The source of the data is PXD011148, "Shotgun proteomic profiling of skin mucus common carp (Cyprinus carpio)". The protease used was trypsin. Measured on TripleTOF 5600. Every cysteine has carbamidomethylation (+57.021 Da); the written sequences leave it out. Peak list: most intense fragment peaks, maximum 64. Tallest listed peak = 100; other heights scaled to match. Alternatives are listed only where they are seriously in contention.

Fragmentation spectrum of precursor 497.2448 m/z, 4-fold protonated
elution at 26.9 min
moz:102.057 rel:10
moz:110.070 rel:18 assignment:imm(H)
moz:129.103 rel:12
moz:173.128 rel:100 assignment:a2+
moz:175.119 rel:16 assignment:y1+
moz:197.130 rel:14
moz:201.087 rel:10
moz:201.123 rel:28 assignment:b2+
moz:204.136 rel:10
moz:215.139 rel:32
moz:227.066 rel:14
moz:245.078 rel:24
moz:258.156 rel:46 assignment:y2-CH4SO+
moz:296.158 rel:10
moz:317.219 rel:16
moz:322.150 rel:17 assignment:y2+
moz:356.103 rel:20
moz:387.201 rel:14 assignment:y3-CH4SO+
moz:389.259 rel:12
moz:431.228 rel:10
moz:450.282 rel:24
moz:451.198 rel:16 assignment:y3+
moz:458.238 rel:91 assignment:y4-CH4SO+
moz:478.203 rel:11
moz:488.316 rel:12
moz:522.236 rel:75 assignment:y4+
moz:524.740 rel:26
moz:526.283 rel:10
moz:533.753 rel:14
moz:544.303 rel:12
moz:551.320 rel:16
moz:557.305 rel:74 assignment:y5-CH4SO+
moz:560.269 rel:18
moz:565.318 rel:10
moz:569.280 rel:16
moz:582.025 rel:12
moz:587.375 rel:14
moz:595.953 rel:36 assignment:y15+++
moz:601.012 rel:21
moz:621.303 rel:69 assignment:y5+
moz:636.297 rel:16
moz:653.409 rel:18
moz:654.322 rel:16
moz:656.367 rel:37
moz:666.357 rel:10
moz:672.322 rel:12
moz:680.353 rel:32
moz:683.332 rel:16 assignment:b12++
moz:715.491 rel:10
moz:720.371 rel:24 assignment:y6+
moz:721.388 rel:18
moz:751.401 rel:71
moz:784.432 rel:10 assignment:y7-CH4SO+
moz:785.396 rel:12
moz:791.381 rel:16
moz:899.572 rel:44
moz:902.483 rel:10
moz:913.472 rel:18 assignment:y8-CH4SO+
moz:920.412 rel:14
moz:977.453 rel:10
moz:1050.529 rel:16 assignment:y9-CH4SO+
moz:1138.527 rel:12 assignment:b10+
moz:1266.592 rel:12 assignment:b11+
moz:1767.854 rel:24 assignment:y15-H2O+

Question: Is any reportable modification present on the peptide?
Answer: Yes, namely oxidation on M16.

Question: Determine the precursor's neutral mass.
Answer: From (m/z − 1.00728) × 4 we get 1984.950 Da.

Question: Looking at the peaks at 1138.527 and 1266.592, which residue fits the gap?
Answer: gap=128.065; residue=glutamine (Q); residue mass=128.059

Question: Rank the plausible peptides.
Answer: SLEDEAKVHEQVVAEM[Oxidation]R
How sure: almost certain

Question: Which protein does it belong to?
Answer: Myosin-9 (LOC109079138, A0A8C2L8W7), residues 1226 to 1242 (not unique: other genes encoding it, 10).